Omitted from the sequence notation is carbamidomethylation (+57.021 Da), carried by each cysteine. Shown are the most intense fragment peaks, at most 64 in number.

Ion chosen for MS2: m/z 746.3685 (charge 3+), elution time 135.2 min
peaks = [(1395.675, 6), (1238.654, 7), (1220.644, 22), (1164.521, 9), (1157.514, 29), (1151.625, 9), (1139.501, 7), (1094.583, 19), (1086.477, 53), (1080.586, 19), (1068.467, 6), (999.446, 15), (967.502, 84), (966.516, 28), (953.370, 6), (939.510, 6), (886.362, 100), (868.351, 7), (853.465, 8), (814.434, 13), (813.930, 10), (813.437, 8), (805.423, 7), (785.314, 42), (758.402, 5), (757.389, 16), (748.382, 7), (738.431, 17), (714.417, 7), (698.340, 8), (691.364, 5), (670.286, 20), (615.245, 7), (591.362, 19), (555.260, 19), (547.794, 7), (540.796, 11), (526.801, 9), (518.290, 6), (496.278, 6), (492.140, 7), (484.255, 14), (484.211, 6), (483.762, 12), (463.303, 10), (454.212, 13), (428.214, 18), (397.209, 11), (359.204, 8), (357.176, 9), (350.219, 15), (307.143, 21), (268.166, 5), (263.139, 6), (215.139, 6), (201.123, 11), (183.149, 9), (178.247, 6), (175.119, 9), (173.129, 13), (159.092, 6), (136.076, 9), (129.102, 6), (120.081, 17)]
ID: VIHLQFN[Deamidated]NIASITDDTFCK
Conf.: 80%
Runners-up: VIHLQFNN[Deamidated]IASITDDTFCK (confidence 20%)
Observed mass: 2236.084 Da
Assignments, assuming the first: 120.08 is imm(F); 129.10 is y1-H2O; 173.13 is int. SI-CO; 201.12 is int. SI; 215.14 is int. IT; 307.14 is y2; 350.22 is b3; 454.21 is y3; 463.30 is b4; 484.26 is b8++; 540.80 is b9++; 555.26 is y4; 591.36 is b5; 670.29 is y5; 738.43 is b6; 785.31 is y6; 853.47 is b7; 868.35 is y7-H2O; 886.36 is y7; 939.51 is a8; 967.50 is b8; 999.45 is y8; 1068.47 is y9-H2O; 1080.59 is b9; 1086.48 is y9; 1139.50 is y10-H2O; 1151.63 is b10; 1157.51 is y10; 1220.64 is b11-H2O; 1238.65 is b11

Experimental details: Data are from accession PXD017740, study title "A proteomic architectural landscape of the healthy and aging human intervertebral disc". This sample is of Homo sapiens origin. Sample conditions: material: intervertebral disc; extract: 4M guanidine hydrochloride extract, tryptic peptides; fraction: high pH reversed-phase fraction 2. The peptides come from proteins digested with trypsin. Spectra were acquired by HCD fragmentation; the instrument was Orbitrap Fusion Lumos.